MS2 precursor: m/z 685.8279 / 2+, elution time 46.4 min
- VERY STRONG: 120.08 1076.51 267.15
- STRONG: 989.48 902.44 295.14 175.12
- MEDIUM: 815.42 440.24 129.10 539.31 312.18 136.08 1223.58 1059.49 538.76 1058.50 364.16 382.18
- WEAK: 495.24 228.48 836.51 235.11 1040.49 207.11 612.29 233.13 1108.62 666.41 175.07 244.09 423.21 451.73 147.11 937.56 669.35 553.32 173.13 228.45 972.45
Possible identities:
- FFSSSEFVQHR | 99%
PTMs: none | Elemental formula: C63H87N17O18 | Theoretical neutral mass: 1369.6415 Da | Error: -0.2 ppm | From protein: Zinc finger protein 319 (ZNF319, Q9P2F9) | Species: Homo sapiens | Precursor neutral mass: 1369.641 Da
Peak identities:
120.08	immonium F
175.07	internal SS
175.12	y1
207.11	internal FS-CO
235.11	internal FS
267.15	a2
295.14	b2
312.18	y2
364.16	b3-H2O
382.18	b3
423.21	y3-NH3
440.24	y3
451.73	y7 2+
495.24	y8 2+
538.76	y9 2+
539.31	y4
612.29	y10 2+
669.35	y5-NH3
815.42	y6
902.44	y7
972.45	y8-NH3
989.48	y8
1058.50	y9-H2O
1059.49	b9
1076.51	y9
1223.58	y10

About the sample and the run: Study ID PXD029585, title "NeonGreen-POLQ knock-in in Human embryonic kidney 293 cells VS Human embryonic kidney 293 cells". The analysed material came from Homo sapiens. Conditions of this sample: strain: HEK-293T; material: nuclear extract; extract: mNeonGreen-Trap immunoprecipitation. Digestion of the proteins employed trypsin. Instrument: Orbitrap Exploris 480 (fragmentation by HCD).